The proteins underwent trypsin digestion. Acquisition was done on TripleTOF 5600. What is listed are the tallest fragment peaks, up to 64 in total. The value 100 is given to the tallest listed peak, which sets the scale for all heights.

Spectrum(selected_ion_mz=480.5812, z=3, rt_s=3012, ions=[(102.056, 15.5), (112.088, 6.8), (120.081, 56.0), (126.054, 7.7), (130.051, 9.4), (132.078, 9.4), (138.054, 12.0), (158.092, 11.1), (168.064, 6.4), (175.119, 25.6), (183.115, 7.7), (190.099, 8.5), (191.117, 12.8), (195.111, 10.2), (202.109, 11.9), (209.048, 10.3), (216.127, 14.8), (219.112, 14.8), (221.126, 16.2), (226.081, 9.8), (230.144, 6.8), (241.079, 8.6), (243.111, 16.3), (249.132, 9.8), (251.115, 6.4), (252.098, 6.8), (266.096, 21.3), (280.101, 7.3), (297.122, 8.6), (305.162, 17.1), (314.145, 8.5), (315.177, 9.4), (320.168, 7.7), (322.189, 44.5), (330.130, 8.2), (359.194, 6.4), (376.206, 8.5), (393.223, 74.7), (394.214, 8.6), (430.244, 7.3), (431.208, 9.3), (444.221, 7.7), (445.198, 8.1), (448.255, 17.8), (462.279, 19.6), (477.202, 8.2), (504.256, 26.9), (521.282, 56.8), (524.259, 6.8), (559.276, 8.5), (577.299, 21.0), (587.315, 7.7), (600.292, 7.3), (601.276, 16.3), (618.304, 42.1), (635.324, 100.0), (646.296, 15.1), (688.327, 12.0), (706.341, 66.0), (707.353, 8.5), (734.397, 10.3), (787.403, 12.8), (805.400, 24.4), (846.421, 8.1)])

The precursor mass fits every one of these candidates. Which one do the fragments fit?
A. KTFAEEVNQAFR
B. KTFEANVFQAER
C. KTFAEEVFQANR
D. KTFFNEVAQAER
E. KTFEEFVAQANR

A, which is KTFAEEVNQAFR. The b and y ions that match come to 11 for A, 2 for B, 7 for C, 1 for D and 1 for E.

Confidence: 99%
Fragment matches: 635.32 y5 | 393.22 y3 | 706.34 b6 | 521.28 y4 | 120.08 immonium F | 322.19 y2 | 618.30 y5-NH3 | 504.26 y4-NH3 | 175.12 y1 | 805.40 b7 | 577.30 b5 | 448.26 b4 | 305.16 y2-NH3 | 243.11 internal-NQ | 102.06 immonium E | 219.11 internal-FA | 191.12 internal-FA-CO | 787.40 b7-H2O | 688.33 b6-H2O | 158.09 y1-NH3 | 734.40 y6 | 314.15 internal-NQA | 330.13 internal-AEE | 430.24 b4-H2O | 112.09 immonium R-NH3 | 524.26 b9++